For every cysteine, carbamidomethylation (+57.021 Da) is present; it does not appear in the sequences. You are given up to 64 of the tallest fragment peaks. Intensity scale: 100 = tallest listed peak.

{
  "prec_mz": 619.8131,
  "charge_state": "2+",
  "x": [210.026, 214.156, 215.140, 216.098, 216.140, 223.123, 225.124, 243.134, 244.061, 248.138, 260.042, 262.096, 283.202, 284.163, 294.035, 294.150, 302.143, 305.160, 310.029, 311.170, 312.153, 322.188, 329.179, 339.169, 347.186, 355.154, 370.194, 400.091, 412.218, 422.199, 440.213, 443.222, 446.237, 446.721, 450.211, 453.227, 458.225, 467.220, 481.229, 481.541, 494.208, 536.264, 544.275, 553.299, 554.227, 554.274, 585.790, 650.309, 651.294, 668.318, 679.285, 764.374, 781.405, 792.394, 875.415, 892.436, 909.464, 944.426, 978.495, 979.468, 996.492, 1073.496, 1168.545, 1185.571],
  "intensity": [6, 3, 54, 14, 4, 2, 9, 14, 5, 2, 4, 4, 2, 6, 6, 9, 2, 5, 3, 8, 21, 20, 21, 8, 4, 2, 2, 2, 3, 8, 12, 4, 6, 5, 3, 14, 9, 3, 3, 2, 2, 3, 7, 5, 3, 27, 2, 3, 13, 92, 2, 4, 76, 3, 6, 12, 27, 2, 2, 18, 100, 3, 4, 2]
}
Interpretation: EISQLNTMFR (0.99)
Modifications: none
Formula: C53H87N15O17S
Mass error: -0.7 ppm
Matched intensity: 81%
Species: Saccharomyces cerevisiae
Residues whose order the peaks leave open: E1-I2, F9-R10
Annotation: a2 (215.140); internal-SQ (216.098); b2-H2O (225.124); b2 (243.134); y2-NH3 (305.160); internal-ISQ-H2O (311.170); b3-H2O (312.153); y2 (322.188); internal-ISQ (329.179); b4-H2O (440.213); internal-SQLN (443.222); y7-NH3(2+) (446.721); y3 (453.227); b4 (458.225); internal-NTMF (494.208); y4-H2O (536.264); b5-H2O (553.299); y4 (554.274); y5-H2O (650.309); y5-NH3 (651.294); y5 (668.318); y6-NH3 (764.374); y6 (781.405); y7-NH3 (892.436); y7 (909.464); y8-H2O (978.495); y8-NH3 (979.468); y8 (996.492)

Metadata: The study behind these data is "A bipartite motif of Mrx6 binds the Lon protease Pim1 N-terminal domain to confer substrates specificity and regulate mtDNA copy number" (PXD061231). Source organism: Saccharomyces cerevisiae. Experimental condition: material: mitochondria. Digestion of the proteins employed trypsin. Which instrument? impact II. The software merged each recognised isotope cluster into one peak at charge 1.